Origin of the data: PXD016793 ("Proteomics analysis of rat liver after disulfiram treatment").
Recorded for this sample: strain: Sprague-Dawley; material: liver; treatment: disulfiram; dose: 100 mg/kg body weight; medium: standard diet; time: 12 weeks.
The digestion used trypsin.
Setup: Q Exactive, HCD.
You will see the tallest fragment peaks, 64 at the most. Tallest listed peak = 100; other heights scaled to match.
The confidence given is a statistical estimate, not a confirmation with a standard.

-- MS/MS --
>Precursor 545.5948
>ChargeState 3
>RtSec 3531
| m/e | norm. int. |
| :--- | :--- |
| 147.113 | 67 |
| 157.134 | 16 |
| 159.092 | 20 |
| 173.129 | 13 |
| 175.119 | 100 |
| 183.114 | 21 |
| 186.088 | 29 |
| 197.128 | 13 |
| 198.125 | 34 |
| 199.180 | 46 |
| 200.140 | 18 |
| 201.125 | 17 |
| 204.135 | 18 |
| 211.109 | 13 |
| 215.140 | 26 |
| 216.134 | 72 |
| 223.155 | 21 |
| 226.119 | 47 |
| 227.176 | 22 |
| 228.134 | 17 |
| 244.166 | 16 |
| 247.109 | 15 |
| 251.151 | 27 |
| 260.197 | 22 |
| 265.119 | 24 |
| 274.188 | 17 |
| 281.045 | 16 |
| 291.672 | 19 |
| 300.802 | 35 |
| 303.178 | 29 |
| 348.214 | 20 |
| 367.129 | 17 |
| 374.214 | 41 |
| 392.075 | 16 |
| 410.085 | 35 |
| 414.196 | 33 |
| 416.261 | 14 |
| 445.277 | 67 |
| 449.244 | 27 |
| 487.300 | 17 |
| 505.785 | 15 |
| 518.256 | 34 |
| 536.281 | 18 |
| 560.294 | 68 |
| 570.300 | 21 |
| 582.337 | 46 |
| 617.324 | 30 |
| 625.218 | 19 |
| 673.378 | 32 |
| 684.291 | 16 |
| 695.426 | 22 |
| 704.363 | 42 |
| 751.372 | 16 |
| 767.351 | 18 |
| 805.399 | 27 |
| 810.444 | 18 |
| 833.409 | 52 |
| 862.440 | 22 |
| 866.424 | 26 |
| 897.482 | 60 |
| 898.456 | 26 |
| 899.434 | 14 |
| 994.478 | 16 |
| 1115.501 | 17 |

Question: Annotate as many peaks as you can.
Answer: 147.113 (y1+ +K), 260.197 (y2+ +L), 445.277 (y4+ +GQ), 582.337 (y5+ +H), 291.672 (y5++), 695.426 (y6+ +L), 348.214 (y6++), 810.444 (y7+ +D), 897.482 (y8+ +S), 449.244 (y8++), 505.785 (y9++ +L), 216.134 (b2+ +SK), 367.129 (b3+ +C[Trioxidation]), 625.218 (b5+ +EE), 198.125 (b2-H2O+), 392.075 (int(C[Trioxidation]EE-H2O)), 410.085 (int(C[Trioxidation]EE))

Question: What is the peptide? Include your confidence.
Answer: {"SKC[Trioxidation]EELSDLHGQLK": 0.90}

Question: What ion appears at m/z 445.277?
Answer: Assignment for m/z 445.277: y4+, i.e. the last 4 residues (GQLK), charge 1+.

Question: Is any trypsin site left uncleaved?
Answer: 1, after K2.

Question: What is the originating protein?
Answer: Ribosome-binding protein 1 (Rrbp1, F1M853), residues 981 to 994.

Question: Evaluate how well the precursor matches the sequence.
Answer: Theory gives m/z 545.5945; the error is then +0.5 ppm.